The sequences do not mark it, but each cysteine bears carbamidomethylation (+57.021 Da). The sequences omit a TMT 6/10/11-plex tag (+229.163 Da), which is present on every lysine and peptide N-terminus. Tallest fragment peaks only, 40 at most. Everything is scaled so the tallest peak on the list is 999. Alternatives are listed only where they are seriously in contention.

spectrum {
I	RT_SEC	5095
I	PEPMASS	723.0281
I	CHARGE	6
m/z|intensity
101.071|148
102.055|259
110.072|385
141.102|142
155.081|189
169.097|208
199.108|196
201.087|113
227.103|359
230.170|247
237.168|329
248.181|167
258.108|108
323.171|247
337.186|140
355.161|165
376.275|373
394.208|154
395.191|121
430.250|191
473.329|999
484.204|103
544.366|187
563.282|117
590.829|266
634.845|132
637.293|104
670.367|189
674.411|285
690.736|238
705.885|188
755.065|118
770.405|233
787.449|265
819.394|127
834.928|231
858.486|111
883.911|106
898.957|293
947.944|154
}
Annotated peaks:
m/z 101.071: Imm-Q
m/z 102.055: Imm-E
m/z 141.102: int(PA-CO)
m/z 155.081: int(PG)
m/z 169.097: int(PA)
m/z 199.108: int(EP-CO)
m/z 201.087: int(AE)
m/z 227.103: int(EP)
m/z 230.170: intact tag
m/z 237.168: y2^2
m/z 258.108: int(EQ)
m/z 323.171: int(APGP)
m/z 337.186: int(PAPA)
m/z 355.161: int(EQP)
m/z 376.275: y1
m/z 394.208: int(PGPAA)
m/z 395.191: int(PEPA)
m/z 430.250: b2
m/z 473.329: y2
m/z 484.204: int(EEQP)
m/z 544.366: y3
m/z 563.282: int(PEPAPA)
m/z 590.829: y11^2
m/z 634.845: b8-H3PO4^2
m/z 670.367: b9-H3PO4^2
m/z 705.885: b10-H3PO4^2
m/z 770.405: b11-H3PO4^2
m/z 787.449: y6
m/z 819.394: b11^2
m/z 834.928: b12-H3PO4^2
m/z 858.486: y7
m/z 883.911: b12^2
m/z 898.957: b13-H3PO4^2
m/z 947.944: b13^2
Shortlist:
* AEPEKS[+79.9663]EGAAEEQPEPAPAPEQEAAAPGPAAGGEAPK, probability 0.90
Mods: phosphorylation on S6; Calculated mass: 4332.1044 Da; Bond coverage: 10 of 36; From protein: Brain acid soluble protein 1 (Basp1, Q91XV3); Protein's organism: Mus musculus; Order taken from the database: A1-E2, P3-E11, P14-A26, P27-A30, G32-E34

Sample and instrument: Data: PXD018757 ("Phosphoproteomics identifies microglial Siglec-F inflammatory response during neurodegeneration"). Source organism: Mus musculus. Phosphoproteomics of mouse models of neurodegeneration (CK-p25, 5XFAD, Tau P301S) in hippocampus and cortex, compared with wild-type or control mice. TMT-multiplexed peptides were enriched for phosphotyrosine, MAPK/CDK substrate motifs or global phosphopeptides. Sample details: method: TMT labelled, phosphopeptide enrichment, LC-MS/MS. Enzyme: trypsin. Frag. method: HCD.